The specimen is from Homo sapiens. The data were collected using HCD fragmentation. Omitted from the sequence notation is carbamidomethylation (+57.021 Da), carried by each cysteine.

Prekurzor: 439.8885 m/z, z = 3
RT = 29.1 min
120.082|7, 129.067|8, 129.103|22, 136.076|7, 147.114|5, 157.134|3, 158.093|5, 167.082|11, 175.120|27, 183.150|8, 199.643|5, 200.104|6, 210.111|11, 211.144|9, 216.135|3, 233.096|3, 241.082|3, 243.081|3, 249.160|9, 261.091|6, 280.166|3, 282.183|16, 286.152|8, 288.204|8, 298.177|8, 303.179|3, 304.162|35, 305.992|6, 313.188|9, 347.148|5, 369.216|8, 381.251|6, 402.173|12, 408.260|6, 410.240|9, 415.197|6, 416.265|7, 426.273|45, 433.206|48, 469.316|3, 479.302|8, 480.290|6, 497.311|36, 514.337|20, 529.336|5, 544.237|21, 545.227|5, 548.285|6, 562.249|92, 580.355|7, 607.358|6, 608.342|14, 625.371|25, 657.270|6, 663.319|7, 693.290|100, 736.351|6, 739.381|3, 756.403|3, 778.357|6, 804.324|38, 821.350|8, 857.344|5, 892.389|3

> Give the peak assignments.
175.120 = y1, 304.162 = y2, 433.206 = y3, 562.249 = y4, 693.290 = y5, 347.148 = y5²⁺, 821.350 = y6, 892.389 = y7, 216.135 = b2, 313.188 = b3, 426.273 = b4, 497.311 = b5, 249.160 = b5²⁺, 625.371 = b6, 756.403 = b7, 158.093 = y1-NH3, 286.152 = y2-H2O, 415.197 = y3-H2O, 544.237 = y4-H2O, 545.227 = y4-NH3, 804.324 = y6-NH3, 402.173 = y6-H2O²⁺, 408.260 = b4-H2O, 479.302 = b5-H2O, 607.358 = b6-H2O, 608.342 = b6-NH3, 739.381 = b7-NH3, 469.316 = a5, 183.150 = internal PL-CO, 200.104 = internal AQ, 211.144 = internal PL, 233.096 = internal ME-CO, 243.081 = internal ME-H2O, 261.091 = internal ME, 280.166 = internal SPL-H2O, 282.183 = internal PLA, 298.177 = internal SPL, 369.216 = internal SPLA, 410.240 = internal PLAQ

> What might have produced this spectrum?
- KSPLAQMEEER (confidence 99%)

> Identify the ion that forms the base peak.
That's y5 at m/z 693.290, in other words the last 5 residues (MEEER), charge 1+.